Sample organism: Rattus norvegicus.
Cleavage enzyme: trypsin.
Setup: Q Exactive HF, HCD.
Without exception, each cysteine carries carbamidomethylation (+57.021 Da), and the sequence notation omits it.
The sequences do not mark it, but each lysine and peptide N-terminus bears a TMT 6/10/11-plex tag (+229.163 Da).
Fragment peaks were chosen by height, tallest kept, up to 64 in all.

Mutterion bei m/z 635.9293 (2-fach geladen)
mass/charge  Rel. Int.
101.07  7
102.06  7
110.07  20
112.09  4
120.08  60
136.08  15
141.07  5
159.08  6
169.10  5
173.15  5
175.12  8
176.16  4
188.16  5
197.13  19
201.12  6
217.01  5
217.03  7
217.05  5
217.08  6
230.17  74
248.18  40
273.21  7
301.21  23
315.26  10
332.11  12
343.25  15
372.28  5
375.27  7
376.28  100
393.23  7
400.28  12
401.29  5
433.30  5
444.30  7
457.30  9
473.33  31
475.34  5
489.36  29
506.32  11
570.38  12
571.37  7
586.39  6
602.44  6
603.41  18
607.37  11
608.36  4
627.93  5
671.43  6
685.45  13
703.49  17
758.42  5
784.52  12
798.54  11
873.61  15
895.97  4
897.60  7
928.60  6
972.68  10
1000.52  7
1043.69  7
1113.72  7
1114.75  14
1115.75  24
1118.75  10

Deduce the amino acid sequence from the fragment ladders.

The precursor is at m/z 635.9293, its charge is 2+, and its neutral mass is 1269.844 Da.

y ions, from the C-terminus, starting at water plus a proton (19.018):
y1 376.28: +357.26 = K(+229.16)
y2 473.33: +97.05 = P
y ion 928.60: +455.27 = a gap of unknown composition
Between the last y ion and the whole peptide (MH+): 342.25 = L/I with the terminal +229.16

b-ion series, N-terminus onward, starting at 1.007 (a proton):
b1 343.25: +342.24 = L/I with the terminal +229.16
b2 444.30: +101.05 = T
b4 685.45: +241.15 = a gap that may be L/I + Q (this step gives no order)
b5 798.54: +113.09 = L/I
Last b -> MH+ - H2O (whole peptide): 454.30 = a gap that may be K(+229.16) + P (this step gives no order)

That gives LT<gap 241.15>LPK; these steps do not settle the rest. Each L may be isoleucine.

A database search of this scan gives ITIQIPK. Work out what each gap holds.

Gap 241.15 -> IQ (241.143)
Total: 1269.843 Da calculated, 1269.844 Da from the precursor.

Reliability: 98%
Matched peaks: immonium Q (101.07), whole tag (230.17), a1 (315.26), b1 (343.25), y1 (376.28), b2 (444.30), y2 (473.33), b4 (685.45), b5 (798.54), y6 (928.60)